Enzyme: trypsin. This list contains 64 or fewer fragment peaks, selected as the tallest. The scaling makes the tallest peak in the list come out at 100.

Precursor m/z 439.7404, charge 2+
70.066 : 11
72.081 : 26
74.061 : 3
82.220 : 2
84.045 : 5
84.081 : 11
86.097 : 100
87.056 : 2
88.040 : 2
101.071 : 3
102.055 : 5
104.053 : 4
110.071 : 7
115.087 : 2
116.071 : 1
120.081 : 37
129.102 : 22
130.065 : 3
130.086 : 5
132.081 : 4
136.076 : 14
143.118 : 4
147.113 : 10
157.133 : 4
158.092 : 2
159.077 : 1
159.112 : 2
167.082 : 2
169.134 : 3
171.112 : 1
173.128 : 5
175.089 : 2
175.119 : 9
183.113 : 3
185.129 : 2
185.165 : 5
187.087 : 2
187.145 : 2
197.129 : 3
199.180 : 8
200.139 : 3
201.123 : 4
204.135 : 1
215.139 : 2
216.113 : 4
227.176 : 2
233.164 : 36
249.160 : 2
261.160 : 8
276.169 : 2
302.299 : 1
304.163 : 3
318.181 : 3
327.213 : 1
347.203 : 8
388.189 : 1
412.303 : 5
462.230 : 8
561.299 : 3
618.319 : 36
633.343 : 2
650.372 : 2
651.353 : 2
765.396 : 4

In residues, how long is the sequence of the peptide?
A total of 8 residues.

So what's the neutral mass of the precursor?
Evaluating 2 × (m/z − 1.00728) gives 877.466 Da.

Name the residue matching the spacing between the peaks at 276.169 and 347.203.
The match is alanine (A): gap 71.034, residue mass 71.037.

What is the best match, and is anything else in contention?
LFGVDATR, 99%

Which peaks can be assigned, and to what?
y1 175.119, y2 276.169, y3 347.203, y4 462.230, y5 561.299, y6 618.319, b2 261.160, b3 318.181, y1-NH3 158.092, a2 233.164, int. FGV 304.163, immonium V 72.081, immonium T 74.061, immonium L/I 86.097, immonium D 88.040, immonium F 120.081

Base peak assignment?
The signal at m/z 86.097 corresponds to immonium L/I, namely the immonium ion of leucine or isoleucine.